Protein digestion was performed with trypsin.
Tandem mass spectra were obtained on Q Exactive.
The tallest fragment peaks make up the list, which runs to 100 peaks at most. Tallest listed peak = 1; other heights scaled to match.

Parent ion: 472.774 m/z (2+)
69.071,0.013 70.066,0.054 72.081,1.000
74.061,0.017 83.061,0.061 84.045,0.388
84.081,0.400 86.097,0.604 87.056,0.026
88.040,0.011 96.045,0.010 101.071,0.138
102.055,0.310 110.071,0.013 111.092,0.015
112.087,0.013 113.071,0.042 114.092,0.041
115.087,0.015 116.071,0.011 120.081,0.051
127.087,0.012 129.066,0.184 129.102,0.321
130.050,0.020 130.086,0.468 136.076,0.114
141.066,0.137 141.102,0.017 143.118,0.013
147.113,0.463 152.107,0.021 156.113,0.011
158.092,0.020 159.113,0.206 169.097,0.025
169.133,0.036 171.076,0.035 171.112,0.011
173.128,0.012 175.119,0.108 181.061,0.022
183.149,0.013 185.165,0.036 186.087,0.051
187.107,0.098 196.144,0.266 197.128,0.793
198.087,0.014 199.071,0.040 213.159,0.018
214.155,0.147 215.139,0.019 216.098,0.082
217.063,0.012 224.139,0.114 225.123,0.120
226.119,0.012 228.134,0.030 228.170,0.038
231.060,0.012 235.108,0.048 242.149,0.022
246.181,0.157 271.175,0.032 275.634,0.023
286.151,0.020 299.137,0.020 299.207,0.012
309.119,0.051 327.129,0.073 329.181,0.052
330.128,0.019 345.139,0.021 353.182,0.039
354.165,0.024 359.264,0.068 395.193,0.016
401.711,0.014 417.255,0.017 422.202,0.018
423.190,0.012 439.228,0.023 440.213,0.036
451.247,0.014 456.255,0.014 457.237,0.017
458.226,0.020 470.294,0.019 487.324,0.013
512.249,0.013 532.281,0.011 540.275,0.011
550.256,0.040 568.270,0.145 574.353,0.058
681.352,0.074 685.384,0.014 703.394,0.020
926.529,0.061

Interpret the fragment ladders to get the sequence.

The 2+ precursor at m/z 472.774 corresponds to a neutral mass of 943.533 Da.

Here is the y series, read from the C-terminus and starting from water plus a proton (19.018):
y1 147.113: +128.095 = K
y2 246.181: +99.068 = V
y3 359.264: +113.083 = L/I
y4 487.324: +128.060 = Q
y5 574.353: +87.029 = S
y6 703.394: +129.041 = E
Mass difference, last y ion to MH+: 241.15 = a gap that fits L/I + Q (order open)

Take a proton (1.007) as the start and read the b series from the N-terminus:
b2 242.149: +241.142 = a gap that fits L/I + Q (order open)
b4 458.226: +216.077 = a gap that fits C + L/I, or D + T, or E + S (order open)

These steps get as far as [gap 241.142]ESQLVK, leaving the gaps open. Each L may be isoleucine.

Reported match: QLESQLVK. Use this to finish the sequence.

QL accounts for the 241.142 gap (calc. 241.143).
The whole peptide comes to 943.534 Da, against 943.533 measured.

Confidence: firm
Annotated peaks: {"y1": 147.113, "y2": 246.181, "y3": 359.264, "y4": 487.324, "y5": 574.353, "y6": 703.394, "b2": 242.149, "b4": 458.226, "y1-18": 129.102, "y1-17": 130.086, "y2-18": 228.170, "y4-17": 470.294, "y6-18": 685.384, "b2-18": 224.139, "b2-17": 225.123, "b3-18": 353.182, "b3-17": 354.165, "b4-18": 440.213, "b5-18": 568.270, "b6-18": 681.352, "a1": 101.071, "a2": 214.155, "int LV-28": 185.165, "int SQ-18": 198.087, "int LV": 213.159, "int SQ": 216.098, "int ESQ-18": 327.129, "int SQL": 329.181, "int ESQ": 345.139, "imm V": 72.081, "imm E-18": 84.045, "imm K-17": 84.081, "imm L/I": 86.097, "imm E": 102.055}